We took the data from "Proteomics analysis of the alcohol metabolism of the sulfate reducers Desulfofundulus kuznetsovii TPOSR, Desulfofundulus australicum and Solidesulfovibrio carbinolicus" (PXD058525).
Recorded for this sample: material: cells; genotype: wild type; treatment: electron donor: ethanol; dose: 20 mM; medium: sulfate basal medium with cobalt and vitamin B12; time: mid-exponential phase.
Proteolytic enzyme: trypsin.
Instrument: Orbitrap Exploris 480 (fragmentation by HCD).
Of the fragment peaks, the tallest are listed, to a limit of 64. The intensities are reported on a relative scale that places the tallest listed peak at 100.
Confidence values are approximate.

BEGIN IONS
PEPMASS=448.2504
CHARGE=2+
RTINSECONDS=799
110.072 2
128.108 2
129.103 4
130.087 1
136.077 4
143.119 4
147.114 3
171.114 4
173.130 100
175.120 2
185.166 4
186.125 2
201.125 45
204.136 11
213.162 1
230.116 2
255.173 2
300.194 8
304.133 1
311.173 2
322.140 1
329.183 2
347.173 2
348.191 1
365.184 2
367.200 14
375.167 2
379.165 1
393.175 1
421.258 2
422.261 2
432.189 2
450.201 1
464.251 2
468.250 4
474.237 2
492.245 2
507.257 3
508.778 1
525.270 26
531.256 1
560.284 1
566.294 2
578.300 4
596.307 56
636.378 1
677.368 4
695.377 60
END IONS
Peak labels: {"y1 +K": 147.114, "y2 +G": 204.136, "y3 +Y": 367.200, "y4 +T": 468.250, "y5 +G": 525.270, "y6 +A": 596.307, "y7 +V": 695.377, "y7²⁺": 348.191, "b2 +SL": 201.125, "b3 +V": 300.194, "y1-H2O": 129.103, "y1-NH3": 130.087, "y2-H2O": 186.125, "y5-H2O": 507.257, "y6-H2O": 578.300, "y7-H2O": 677.368, "a2": 173.130, "int(VA-CO)": 143.119, "int(VA)": 171.114, "int(LV-CO)": 185.166, "int(LV)": 213.162, "int(AGT)": 230.116, "int(GTY-H2O)": 304.133, "int(GTY)": 322.140, "int(VAGT)": 329.183, "int(GTYG)": 379.165, "imm. Y": 136.077}
Shortlist:
  SLVAGTYGK, probability 99%
Chemical formula: C40H66N10O13; Cleavages seen: 7 of 8; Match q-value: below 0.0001; Precursor neutral mass: 894.486 Da; Order not fixed by the main ion series: S1-L2